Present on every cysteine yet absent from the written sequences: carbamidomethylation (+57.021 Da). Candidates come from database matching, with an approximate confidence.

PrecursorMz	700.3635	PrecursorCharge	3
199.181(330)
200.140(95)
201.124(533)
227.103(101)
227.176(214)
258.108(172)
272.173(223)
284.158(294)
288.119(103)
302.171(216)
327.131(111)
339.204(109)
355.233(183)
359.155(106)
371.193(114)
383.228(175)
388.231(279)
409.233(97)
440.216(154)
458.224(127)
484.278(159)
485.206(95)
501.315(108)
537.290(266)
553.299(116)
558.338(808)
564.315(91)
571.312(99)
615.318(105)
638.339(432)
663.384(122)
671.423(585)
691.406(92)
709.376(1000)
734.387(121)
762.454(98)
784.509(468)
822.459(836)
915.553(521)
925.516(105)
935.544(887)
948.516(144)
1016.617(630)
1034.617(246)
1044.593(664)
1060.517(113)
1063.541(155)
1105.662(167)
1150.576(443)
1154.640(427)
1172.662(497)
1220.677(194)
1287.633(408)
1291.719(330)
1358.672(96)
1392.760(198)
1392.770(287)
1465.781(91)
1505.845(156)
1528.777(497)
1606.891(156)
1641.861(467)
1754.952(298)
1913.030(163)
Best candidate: ADGTILGLAHSDADVVEFLR (confidence 99%)
Mods: none
Precursor mass error: -0.4 ppm
Share of listed intensity explained: 24%
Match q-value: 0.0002
Neutral mass: 2098.069 Da
Residues whose order the peaks leave open: A1-D2, G3-T4, G7-L8, A13-D14, E17-R20
Fragment annotation: 327.13 b4-18, 355.23 internal LGLA, 440.22 b5-18, 458.22 b5, 553.30 b6-18, 564.32 y4, 571.31 b6, 638.34 y18(3+), 663.38 y5, 762.45 y6, 948.52 y8, 1063.54 y9, 1150.58 y10, 1287.63 y11, 1358.67 y12, 1528.78 y14, 1641.86 y15, 1754.95 y16, 1913.03 y18

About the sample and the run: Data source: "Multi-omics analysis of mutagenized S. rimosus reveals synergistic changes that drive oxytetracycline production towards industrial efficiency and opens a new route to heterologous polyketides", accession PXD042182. The material is from Streptomyces rimosus subsp. rimosus. The sample: material: cells. Protein digestion was performed with trypsin. Mass spectrometer used: Q Exactive HF. The software merged each recognised isotope cluster into one peak at charge 1.